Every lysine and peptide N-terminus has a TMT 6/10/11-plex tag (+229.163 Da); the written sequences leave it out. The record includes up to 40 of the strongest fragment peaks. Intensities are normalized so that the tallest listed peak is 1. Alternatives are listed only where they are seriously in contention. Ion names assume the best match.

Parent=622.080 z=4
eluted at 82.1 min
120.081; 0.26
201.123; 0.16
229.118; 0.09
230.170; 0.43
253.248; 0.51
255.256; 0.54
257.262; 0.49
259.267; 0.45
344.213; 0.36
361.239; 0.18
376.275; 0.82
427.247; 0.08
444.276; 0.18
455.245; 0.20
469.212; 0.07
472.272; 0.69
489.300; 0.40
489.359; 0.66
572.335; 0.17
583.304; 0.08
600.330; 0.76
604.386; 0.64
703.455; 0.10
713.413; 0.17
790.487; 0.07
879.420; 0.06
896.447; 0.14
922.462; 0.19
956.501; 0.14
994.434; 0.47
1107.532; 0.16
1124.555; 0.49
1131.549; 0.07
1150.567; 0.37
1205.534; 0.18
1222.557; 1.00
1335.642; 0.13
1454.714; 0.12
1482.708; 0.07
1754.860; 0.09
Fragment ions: 376.275: y1 +K, 489.359: y2 +L, 604.386: y3 +D, 703.455: y4 +V, 790.487: y5 +S, 344.213: b1 +N, 472.272: b2 +Q, 600.330: b3 +Q, 713.413: b4 +L, 1107.532: b7 +QD[Cation:Ca]L, 1222.557: b8 +D, 1335.642: b9 +L, 1482.708: b10 +F, 455.245: b2-17, 583.304: b3-17, 1205.534: b8-17, 444.276: a2, 572.335: a3, 1454.714: a10, 201.123: int. LD-28, 229.118: int. LD, 120.081: imm F, 230.170: intact tag
Possible identities:
* NQQLQDLDLFVNSVDLK, carrying a calcium ion in place of two protons (+37.947 Da) at an undetermined site (45%)
* NQQLQDLDIFVNSVDIK with a calcium ion in place of two protons (+37.947 Da); the site is not settled (45%)

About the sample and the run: Sample source (organism): Lathyrus oleraceus subsp. oleraceus. Recorded for this sample: material: seed protein isolate. Digest: trypsin. MS/MS acquired on Q Exactive.